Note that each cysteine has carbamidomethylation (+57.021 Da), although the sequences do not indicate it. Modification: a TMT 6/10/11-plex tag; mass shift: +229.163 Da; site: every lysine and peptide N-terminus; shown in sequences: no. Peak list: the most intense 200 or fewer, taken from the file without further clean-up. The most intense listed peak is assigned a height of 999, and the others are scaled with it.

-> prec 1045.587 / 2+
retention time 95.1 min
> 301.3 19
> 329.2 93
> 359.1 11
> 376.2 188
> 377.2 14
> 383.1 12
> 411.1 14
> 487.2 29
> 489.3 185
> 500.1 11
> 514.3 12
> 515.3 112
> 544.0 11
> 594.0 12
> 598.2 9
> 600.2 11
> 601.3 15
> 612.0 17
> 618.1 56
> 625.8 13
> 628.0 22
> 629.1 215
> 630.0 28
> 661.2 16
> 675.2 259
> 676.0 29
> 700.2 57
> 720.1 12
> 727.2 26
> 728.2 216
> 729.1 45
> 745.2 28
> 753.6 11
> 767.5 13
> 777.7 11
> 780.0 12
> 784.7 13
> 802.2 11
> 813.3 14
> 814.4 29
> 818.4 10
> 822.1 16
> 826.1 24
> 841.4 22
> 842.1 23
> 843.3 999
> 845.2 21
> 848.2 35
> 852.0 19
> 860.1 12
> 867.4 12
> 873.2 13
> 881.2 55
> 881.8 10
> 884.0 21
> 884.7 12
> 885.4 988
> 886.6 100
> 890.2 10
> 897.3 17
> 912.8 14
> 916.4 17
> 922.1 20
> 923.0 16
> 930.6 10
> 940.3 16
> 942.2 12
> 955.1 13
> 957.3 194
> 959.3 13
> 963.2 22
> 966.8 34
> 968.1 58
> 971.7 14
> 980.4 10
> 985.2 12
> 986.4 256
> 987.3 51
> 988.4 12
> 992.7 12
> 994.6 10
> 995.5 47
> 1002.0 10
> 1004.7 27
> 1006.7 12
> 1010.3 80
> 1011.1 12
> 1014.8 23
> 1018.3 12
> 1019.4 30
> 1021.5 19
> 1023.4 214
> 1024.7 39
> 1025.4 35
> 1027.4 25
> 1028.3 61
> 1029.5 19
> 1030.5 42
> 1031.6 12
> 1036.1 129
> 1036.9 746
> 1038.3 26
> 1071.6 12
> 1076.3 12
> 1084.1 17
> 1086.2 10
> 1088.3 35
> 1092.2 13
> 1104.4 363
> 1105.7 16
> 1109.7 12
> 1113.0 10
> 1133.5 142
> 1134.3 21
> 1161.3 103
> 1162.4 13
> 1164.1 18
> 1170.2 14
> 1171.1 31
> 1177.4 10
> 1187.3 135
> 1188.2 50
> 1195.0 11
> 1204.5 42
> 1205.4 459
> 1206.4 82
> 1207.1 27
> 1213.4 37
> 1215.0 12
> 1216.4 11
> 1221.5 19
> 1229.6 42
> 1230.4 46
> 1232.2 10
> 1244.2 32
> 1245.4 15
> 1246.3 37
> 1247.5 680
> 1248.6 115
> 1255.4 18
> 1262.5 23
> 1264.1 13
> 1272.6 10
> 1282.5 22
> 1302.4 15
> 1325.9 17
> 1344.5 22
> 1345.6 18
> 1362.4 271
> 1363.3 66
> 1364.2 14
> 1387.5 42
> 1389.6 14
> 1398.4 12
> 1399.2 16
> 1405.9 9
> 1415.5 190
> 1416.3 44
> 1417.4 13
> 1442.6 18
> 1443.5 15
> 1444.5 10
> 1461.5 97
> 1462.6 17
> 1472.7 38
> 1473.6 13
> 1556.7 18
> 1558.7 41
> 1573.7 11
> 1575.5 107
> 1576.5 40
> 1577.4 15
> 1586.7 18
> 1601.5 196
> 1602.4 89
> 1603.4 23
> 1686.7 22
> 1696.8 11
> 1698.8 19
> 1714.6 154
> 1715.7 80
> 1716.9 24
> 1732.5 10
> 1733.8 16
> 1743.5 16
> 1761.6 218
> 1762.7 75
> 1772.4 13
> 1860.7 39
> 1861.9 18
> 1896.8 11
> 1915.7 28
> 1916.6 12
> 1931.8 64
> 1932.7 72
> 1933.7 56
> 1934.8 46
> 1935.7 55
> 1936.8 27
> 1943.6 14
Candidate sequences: {"VWNVDNFTPIGEIK": "99%"}
Calculated monoisotopic mass: 2089.1614 Da; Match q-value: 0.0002; Species: Mus musculus; Measured neutral mass: 2089.159 Da; Residues the ladder does not order: P9-I10
Annotated peaks:
- 843.3: b5
- 885.4: y6
- 1247.5: y9
- 1205.4: b8
- 1104.4: b7
- 1362.4: y10
- 675.2: y4
- 986.4: y7
- 1761.6: y13
- 728.2: b4
- 629.1: b3
- 1601.5: b12
- 957.3: b6
- 1415.5: b10
- 376.2: y1
- 489.3: y2
- 1714.6: b13
- 1133.5: y8
- 1187.3: b8-H2O
- 1248.6: y9 13C
- 515.3: b2
- 1575.5: y12
- 886.6: y6 13C
- 1461.5: y11
- 329.2: b1
- 1602.4: b12 13C
- 1206.4: b8 13C
- 1715.7: b13 13C
- 1762.7: y13 13C
- 1363.3: y10 13C
- 700.2: a4
- 618.1: y3
- 987.3: y7 13C
- 1188.2: b8-H2O 13C
- 729.1: b4 13C
- 1416.3: b10 13C
- 1229.6: y9-H2O
- 1576.5: y12 13C
- 676.0: y4 13C
- 487.2: a2
- 630.0: b3 13C
- 826.1: b5-NH3
- 1344.5: y10-H2O
- 1686.7: a13
- 1462.6: y11 13C
- 377.2: y1 13C

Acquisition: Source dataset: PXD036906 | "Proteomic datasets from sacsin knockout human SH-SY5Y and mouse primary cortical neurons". Species sampled: Mus musculus. Proteolysis was carried out with trypsin. Precursors were fragmented using CID. Low-resolution MS/MS; allow 0.5 m/z on fragment masses.